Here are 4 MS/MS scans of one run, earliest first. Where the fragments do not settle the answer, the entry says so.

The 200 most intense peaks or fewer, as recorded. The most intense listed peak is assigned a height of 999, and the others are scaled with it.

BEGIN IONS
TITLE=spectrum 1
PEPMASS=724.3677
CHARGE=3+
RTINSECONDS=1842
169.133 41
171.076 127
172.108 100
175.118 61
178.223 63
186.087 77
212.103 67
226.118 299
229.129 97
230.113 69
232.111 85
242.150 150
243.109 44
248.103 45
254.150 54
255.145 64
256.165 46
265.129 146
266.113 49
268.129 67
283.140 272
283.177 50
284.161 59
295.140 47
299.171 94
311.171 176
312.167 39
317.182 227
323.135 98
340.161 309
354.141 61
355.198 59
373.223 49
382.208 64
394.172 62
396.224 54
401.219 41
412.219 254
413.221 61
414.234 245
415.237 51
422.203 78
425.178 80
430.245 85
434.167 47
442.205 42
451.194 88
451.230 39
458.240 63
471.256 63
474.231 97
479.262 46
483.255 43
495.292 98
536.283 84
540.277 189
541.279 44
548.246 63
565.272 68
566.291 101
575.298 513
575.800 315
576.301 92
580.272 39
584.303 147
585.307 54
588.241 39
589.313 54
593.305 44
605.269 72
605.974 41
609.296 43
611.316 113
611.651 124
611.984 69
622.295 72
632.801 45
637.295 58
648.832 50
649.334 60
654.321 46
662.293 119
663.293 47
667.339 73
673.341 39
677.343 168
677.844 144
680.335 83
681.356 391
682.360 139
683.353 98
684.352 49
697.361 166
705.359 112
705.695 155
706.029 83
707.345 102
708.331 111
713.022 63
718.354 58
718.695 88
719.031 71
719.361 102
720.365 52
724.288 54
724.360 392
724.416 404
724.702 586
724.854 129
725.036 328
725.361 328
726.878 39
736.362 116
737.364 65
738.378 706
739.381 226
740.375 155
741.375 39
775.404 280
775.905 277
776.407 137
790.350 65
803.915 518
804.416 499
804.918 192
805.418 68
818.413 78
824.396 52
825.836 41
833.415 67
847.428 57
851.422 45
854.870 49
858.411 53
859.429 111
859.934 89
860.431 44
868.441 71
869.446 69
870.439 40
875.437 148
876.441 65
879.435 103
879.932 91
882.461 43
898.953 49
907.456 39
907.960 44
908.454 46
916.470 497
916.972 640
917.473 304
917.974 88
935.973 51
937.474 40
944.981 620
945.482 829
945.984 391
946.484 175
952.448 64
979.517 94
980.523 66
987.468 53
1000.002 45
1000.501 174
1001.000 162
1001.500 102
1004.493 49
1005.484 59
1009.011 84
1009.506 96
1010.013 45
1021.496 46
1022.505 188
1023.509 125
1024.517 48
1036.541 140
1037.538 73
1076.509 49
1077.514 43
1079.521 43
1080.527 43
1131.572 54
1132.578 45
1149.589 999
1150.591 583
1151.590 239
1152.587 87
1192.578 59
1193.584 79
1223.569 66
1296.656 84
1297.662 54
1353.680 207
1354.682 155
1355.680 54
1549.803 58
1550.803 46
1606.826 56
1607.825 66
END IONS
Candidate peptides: {"GPQGPQGPVGFP[Oxidation]GP[Oxidation]KGPP[Oxidation]GPP[Oxidation]GK": "75%"}
Measured neutral mass: 2170.081 Da
Annotated peaks:
171.076 internal P[Oxidation]G
186.087 internal QG
226.118 internal PQ
242.150 internal P[Oxidation]K
254.150 internal GPV
255.145 a3
265.129 b3-H2O
266.113 b3-NH3
268.129 internal GPP[Oxidation]
283.140 b3
283.177 internal KGP
299.171 y3-H2O
311.171 internal GPVG
312.167 a4
317.182 y3
323.135 b4-NH3
340.161 b4
382.208 internal QGPV
396.224 y4-H2O
401.219 internal PVGF
412.219 internal P[Oxidation]GP[Oxidation]K
413.221 internal P[Oxidation]GP[Oxidation]K isotope
414.234 y4
415.237 y4 isotope
471.256 y5
479.262 internal PQGPV
536.283 internal PQGPVG
548.246 b6-NH3
565.272 b6
566.291 internal P[Oxidation]GP[Oxidation]KGP
575.298 y12++
575.800 y12++ isotope
576.301 y12++ 2nd isotope
584.303 y6
585.307 y6 isotope
605.269 b7-NH3
622.295 b7
648.832 y13++
649.334 y13++ isotope
677.343 y14++
677.844 y14++ isotope
681.356 y7
682.360 y7 isotope
705.359 y22+++
705.695 y22+++ isotope
706.029 y22+++ 2nd isotope
718.695 precursor-NH3+++
719.031 precursor-NH3+++ isotope
719.361 precursor-NH3+++ 2nd isotope
726.878 y15++
738.378 y8
739.381 y8 isotope
775.404 y16++
775.905 y16++ isotope
776.407 y16++ 2nd isotope
803.915 y17++
804.416 y17++ isotope
804.918 y17++ 2nd isotope
805.418 y17++ 3rd isotope
818.413 b9
858.411 b10-NH3
859.429 y18-NH3++
859.934 y18-NH3++ isotope
860.431 y18-NH3++ 2nd isotope
875.437 b10
876.441 b10 isotope
879.435 b19++
879.932 b19++ isotope
916.470 y19++
916.972 y19++ isotope
917.473 y19++ 2nd isotope
917.974 y19++ 3rd isotope
944.981 y20++
945.482 y20++ isotope
945.984 y20++ 2nd isotope
946.484 y20++ 3rd isotope
979.517 y10
980.523 y10 isotope
1000.501 y21-NH3++
1001.000 y21-NH3++ isotope
1001.500 y21-NH3++ 2nd isotope
1004.493 b11-H2O
1005.484 b11-NH3
1009.011 y21++
1009.506 y21++ isotope
1010.013 y21++ 2nd isotope
1022.505 b11
1023.509 b11 isotope
1024.517 b11 2nd isotope
1036.541 y11
1037.538 y11 isotope
1149.589 y12
1150.591 y12 isotope
1151.590 y12 2nd isotope
1152.587 y12 3rd isotope
1192.578 b13
1193.584 b13 isotope
1296.656 y13
1297.662 y13 isotope
1353.680 y14
1354.682 y14 isotope
1355.680 y14 2nd isotope
1549.803 y16
1550.803 y16 isotope
1606.826 y17
1607.825 y17 isotope

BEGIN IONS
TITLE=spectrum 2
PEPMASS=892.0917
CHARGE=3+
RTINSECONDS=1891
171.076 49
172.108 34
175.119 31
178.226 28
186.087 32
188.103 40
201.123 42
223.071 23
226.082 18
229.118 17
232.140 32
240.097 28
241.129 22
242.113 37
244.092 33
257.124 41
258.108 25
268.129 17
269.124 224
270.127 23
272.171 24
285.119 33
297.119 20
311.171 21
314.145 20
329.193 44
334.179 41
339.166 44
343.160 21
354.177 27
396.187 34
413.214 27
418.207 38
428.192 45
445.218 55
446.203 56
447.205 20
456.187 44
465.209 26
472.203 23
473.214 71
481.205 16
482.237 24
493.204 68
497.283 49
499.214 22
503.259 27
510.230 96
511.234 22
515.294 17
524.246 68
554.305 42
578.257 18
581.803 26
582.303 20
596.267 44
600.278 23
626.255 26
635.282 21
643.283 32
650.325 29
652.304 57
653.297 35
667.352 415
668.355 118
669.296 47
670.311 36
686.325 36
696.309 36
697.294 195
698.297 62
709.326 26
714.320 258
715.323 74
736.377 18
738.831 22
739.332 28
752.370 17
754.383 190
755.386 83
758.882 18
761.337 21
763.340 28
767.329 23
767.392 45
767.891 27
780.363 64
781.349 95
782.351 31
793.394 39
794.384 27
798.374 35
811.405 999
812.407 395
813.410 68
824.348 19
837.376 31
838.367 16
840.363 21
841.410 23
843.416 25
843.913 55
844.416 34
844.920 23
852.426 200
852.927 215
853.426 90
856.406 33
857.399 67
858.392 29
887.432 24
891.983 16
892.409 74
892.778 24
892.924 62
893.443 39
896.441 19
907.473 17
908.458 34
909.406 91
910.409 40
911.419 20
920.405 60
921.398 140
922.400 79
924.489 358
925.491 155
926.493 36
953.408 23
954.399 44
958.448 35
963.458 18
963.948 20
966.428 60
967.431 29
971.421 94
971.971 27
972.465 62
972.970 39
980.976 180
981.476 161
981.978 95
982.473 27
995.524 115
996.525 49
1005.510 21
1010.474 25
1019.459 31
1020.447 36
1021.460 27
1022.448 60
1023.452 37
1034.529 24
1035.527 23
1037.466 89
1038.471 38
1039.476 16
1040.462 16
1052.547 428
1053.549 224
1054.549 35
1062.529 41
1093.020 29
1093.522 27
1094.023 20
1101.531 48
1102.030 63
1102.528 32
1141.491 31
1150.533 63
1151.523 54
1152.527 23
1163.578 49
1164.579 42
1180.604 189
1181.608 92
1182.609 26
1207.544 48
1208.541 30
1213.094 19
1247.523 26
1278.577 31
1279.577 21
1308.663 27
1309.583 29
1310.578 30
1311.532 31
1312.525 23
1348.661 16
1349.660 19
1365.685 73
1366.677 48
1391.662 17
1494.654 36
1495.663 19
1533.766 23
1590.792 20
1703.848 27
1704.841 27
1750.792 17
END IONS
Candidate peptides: {"GFPGNP[Oxidation]GAP[Oxidation]GSP[Oxidation]GPAGQQGAIGSP[Oxidation]GPAGPR": "75%"}
Measured neutral mass: 2673.253 Da
Annotated peaks:
171.076 internal P[Oxidation]G
175.119 y1
186.087 internal GQ
240.097 internal P[Oxidation]GS-H2O
242.113 internal P[Oxidation]GA
257.124 internal QQ
258.108 internal P[Oxidation]GS
268.129 internal P[Oxidation]GP
269.124 internal PGN
270.127 internal PGN isotope
272.171 y2
285.119 internal GNP[Oxidation]
314.145 internal GQQ
329.193 y3
334.179 y7++
339.166 internal P[Oxidation]GPA
354.177 internal PAGQ
396.187 internal P[Oxidation]GPAG
445.218 a5
456.187 b5-NH3
473.214 b5
482.237 internal PAGQQ
497.283 y5
499.214 internal P[Oxidation]GAP[Oxidation]GS
510.230 internal PGNP[Oxidation]GA
511.234 internal PGNP[Oxidation]GA isotope
524.246 internal P[Oxidation]GPAGQ
554.305 y6
581.803 y13-H2O++
582.303 y13-H2O++ isotope
626.255 b7-NH3
643.283 b7
650.325 y7-NH3
667.352 y7
668.355 y7 isotope
686.325 a8
696.309 b8-H2O
697.294 b8-NH3
698.297 b8-NH3 isotope
714.320 b8
715.323 b8 isotope
736.377 y8-H2O
754.383 y8
755.386 y8 isotope
758.882 y17-NH3++
767.392 y17++
767.891 y17++ isotope
793.394 y9-H2O
794.384 y9-NH3
811.405 y9
812.407 y9 isotope
813.410 y9 2nd isotope
843.416 y19-H2O++
843.913 y19-NH3++
844.416 y19-NH3++ isotope
844.920 y19-NH3++ 2nd isotope
852.426 y19++
852.927 y19++ isotope
853.426 y19++ 2nd isotope
887.432 y20-NH3++
924.489 y10
925.491 y10 isotope
926.493 y10 2nd isotope
953.408 b11-H2O
954.399 b11-NH3
971.421 b11
971.971 y22-H2O++
972.465 y22-NH3++
972.970 y22-NH3++ isotope
980.976 y22++
981.476 y22++ isotope
981.978 y22++ 2nd isotope
982.473 y22++ 3rd isotope
995.524 y11
996.525 y11 isotope
1034.529 y12-H2O
1035.527 y12-H2O isotope
1052.547 y12
1053.549 y12 isotope
1054.549 y12 2nd isotope
1093.020 y25-NH3++
1093.522 y25-NH3++ isotope
1094.023 y25-NH3++ 2nd isotope
1101.531 y25++
1102.030 y25++ isotope
1102.528 y25++ 2nd isotope
1141.491 b13
1163.578 y13-NH3
1164.579 y13-NH3 isotope
1180.604 y13
1181.608 y13 isotope
1182.609 y13 2nd isotope
1308.663 y14
1309.583 b15
1310.578 b15 isotope
1348.661 y15-NH3
1349.660 y15-NH3 isotope
1365.685 y15
1366.677 y15 isotope
1494.654 b17
1495.663 b17 isotope
1533.766 y17
1590.792 y18
1703.848 y19
1704.841 y19 isotope

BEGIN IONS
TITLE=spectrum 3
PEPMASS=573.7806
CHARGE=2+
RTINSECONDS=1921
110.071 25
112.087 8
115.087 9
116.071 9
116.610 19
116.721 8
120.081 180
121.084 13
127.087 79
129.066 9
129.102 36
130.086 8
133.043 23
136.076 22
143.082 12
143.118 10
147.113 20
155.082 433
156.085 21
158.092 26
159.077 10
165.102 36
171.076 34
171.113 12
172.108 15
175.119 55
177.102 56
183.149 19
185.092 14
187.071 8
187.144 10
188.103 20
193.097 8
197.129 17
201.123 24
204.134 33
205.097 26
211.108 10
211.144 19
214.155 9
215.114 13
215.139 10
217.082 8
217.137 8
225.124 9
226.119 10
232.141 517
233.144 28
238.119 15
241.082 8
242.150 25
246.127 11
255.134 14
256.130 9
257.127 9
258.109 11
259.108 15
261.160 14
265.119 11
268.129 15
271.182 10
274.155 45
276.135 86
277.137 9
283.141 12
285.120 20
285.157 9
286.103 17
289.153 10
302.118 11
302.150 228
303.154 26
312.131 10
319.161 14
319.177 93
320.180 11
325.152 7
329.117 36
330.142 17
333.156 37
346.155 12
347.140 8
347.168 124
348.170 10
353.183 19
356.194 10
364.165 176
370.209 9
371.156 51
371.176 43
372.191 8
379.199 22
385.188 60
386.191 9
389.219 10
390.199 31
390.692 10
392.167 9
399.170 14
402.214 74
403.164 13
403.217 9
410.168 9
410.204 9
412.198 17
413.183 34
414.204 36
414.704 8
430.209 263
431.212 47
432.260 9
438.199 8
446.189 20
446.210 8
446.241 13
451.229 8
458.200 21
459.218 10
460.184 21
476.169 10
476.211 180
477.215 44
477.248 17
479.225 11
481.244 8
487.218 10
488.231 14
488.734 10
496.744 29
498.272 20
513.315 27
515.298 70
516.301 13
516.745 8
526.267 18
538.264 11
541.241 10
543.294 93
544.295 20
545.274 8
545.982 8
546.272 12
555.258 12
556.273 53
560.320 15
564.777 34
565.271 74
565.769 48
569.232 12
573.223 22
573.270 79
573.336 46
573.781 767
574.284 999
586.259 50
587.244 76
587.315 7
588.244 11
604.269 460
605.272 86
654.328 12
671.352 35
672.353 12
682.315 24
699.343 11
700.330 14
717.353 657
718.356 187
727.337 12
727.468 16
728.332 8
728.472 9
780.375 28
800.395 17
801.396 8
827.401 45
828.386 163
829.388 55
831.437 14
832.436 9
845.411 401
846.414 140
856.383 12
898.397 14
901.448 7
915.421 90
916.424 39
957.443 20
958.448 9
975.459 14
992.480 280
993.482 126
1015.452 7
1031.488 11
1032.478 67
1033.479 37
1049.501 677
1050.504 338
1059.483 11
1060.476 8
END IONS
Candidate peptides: {"PGFQLQEDGR": "99%"}
Backbone bonds with an ion: 9 of 9
Measured neutral mass: 1145.547 Da
Annotated peaks:
112.087 immonium R-NH3
120.081 immonium F
121.084 immonium F isotope
127.087 a2
155.082 b2
156.085 b2 isotope
158.092 y1-NH3
175.119 y1
177.102 internal GF-CO
205.097 internal GF
214.155 internal QL-CO
215.114 y2-NH3
232.141 y2
233.144 y2 isotope
242.150 internal QL
258.109 internal QE
274.155 a3
276.135 internal FQ
277.137 internal FQ isotope
302.150 b3
303.154 b3 isotope
330.142 y3-NH3
333.156 internal GFQ
347.168 y3
348.170 y3 isotope
370.209 internal QLQ
389.219 internal FQL
402.214 a4
403.217 a4 isotope
412.198 b4-H2O
413.183 b4-NH3
414.204 y7-H2O++
414.704 y7-H2O++ isotope
430.209 b4
431.212 b4 isotope
446.241 internal GFQL
458.200 y4-H2O
476.211 y4
477.215 y4 isotope
488.231 y8-NH3++
488.734 y8-NH3++ isotope
496.744 y8++
515.298 a5
516.301 a5 isotope
516.745 y9-NH3++
526.267 b5-NH3
543.294 b5
544.295 b5 isotope
564.777 precursor-H2O++
565.271 precursor-NH3++
565.769 precursor-NH3++ isotope
573.781 precursor++
574.284 precursor++ isotope
586.259 y5-H2O
587.244 y5-NH3
588.244 y5-NH3 isotope
604.269 y5
605.272 y5 isotope
654.328 b6-NH3
671.352 b6
672.353 b6 isotope
699.343 y6-H2O
700.330 y6-NH3
717.353 y6
718.356 y6 isotope
800.395 b7
801.396 b7 isotope
827.401 y7-H2O
828.386 y7-NH3
829.388 y7-NH3 isotope
845.411 y7
846.414 y7 isotope
898.397 b8-NH3
915.421 b8
916.424 b8 isotope
975.459 y8-NH3
992.480 y8
993.482 y8 isotope
1031.488 y9-H2O
1032.478 y9-NH3
1033.479 y9-NH3 isotope
1049.501 y9
1050.504 y9 isotope

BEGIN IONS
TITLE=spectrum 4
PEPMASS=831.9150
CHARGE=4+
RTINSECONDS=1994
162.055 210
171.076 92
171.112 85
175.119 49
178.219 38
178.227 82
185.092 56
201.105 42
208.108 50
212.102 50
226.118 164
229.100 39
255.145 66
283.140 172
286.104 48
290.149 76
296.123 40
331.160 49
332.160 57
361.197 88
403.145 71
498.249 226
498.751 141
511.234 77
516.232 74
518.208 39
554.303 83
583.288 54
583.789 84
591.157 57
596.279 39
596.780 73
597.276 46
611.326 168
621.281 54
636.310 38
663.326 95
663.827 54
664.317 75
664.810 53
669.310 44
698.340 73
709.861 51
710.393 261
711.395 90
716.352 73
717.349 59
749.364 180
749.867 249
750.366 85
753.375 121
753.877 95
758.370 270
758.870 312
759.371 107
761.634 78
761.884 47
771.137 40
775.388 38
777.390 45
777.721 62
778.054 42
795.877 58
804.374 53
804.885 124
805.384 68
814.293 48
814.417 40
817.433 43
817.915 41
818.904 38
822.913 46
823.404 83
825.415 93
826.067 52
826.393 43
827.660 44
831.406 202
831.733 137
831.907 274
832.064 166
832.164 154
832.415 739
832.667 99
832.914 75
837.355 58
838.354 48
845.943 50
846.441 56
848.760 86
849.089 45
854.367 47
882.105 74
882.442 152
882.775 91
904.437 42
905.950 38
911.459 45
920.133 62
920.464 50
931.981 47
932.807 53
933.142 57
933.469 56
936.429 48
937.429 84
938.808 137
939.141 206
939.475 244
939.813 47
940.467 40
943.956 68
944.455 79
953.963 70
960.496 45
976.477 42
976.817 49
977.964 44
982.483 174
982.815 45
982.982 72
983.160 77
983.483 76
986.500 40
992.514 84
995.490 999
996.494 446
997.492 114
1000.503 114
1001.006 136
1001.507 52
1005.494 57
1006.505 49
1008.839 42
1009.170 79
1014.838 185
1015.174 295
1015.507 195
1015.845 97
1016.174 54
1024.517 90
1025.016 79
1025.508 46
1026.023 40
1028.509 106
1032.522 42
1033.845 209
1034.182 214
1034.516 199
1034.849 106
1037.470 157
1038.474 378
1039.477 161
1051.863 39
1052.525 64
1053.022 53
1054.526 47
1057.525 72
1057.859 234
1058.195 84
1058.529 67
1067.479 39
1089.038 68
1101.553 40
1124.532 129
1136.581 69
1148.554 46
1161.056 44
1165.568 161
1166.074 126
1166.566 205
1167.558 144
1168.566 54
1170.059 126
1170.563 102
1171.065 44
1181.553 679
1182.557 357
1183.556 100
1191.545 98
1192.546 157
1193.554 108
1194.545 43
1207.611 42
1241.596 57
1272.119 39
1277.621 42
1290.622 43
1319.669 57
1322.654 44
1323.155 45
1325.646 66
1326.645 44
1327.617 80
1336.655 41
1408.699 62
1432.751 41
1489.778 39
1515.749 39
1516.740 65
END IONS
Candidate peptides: {"GPAGPMGLTGRP[Oxidation]GPVGP[Oxidation]P[Oxidation]GSGGLKGEP[Oxidation]GDVGPQGPR": "70%"}
Measured neutral mass: 3323.631 Da
Annotated peaks:
171.076 internal P[Oxidation]G
171.112 internal GL
175.119 y1
201.105 internal PM-CO
208.108 b3-H2O
226.118 b3
229.100 internal PM
255.145 y2-NH3
283.140 b4
286.104 internal P[Oxidation]GD
511.234 b6
554.303 y5
583.288 b13++
611.326 y6
636.310 y20+++
663.326 b8-H2O
709.861 b16++
710.393 y7
711.395 y7 isotope
777.390 b26+++
777.721 b26+++ isotope
778.054 b26+++ 2nd isotope
822.913 b18++
825.415 y8
827.660 precursor-NH3++++
882.105 y28+++
882.442 y9
938.808 y30+++
939.141 y30+++ isotope
939.475 y30+++ 2nd isotope
939.813 y30+++ 3rd isotope
953.963 y20++
982.483 y21++
982.982 y21++ isotope
983.483 y21++ 2nd isotope
1014.838 y32+++
1015.174 y32+++ isotope
1015.507 y32+++ 2nd isotope
1015.845 y32+++ 3rd isotope
1033.845 y33+++
1034.182 y33+++ isotope
1034.516 y33+++ 2nd isotope
1034.849 y33+++ 3rd isotope
1057.525 y34+++
1057.859 y34+++ isotope
1058.195 y34+++ 2nd isotope
1058.529 y34+++ 3rd isotope
1124.532 y11
1148.554 b13-NH3
1165.568 b13
1166.566 b13 isotope
1181.553 y12
1182.557 y12 isotope
1183.556 y12 2nd isotope
1322.654 y28++
1323.155 y28++ isotope

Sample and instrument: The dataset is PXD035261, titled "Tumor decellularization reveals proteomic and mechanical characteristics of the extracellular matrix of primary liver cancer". The biological source of the sample is Homo sapiens. The study characterizes the extracellular matrix of primary liver cancers (hepatocellular carcinoma and cholangiocarcinoma) by decellularizing tumor and adjacent liver tissue and profiling the matrix proteome, alongside mechanical testing. Tumor and adjacent non-tumor matrix scaffolds from patients were analyzed by label-free proteomics, some with repeat injections. The protein sample was treated with trypsin for digestion. MS2 spectra: HCD, acquired on Orbitrap Fusion Lumos.